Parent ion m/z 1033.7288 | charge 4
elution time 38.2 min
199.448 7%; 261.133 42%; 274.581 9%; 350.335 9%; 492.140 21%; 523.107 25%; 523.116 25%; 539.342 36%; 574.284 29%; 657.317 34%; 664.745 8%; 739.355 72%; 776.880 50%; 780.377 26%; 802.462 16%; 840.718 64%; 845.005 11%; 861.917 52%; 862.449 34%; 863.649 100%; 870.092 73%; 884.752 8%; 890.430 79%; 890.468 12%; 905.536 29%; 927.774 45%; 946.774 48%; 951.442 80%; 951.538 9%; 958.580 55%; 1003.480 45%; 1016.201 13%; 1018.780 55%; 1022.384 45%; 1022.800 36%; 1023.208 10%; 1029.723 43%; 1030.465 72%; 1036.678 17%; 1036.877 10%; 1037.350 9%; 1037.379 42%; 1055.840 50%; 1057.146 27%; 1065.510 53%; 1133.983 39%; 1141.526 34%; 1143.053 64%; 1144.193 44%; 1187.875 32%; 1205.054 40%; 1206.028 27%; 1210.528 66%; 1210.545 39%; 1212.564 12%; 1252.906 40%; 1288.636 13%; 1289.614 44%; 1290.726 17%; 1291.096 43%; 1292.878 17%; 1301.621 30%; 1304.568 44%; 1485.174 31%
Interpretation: no peptide assigned
Neutral mass: 4130.886 Da

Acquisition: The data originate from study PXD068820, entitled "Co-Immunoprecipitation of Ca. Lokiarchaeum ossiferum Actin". Sample species: Candidatus Lokiarchaeum ossiferum. The enzyme used for digestion was trypsin. Instrument | timsTOF HT.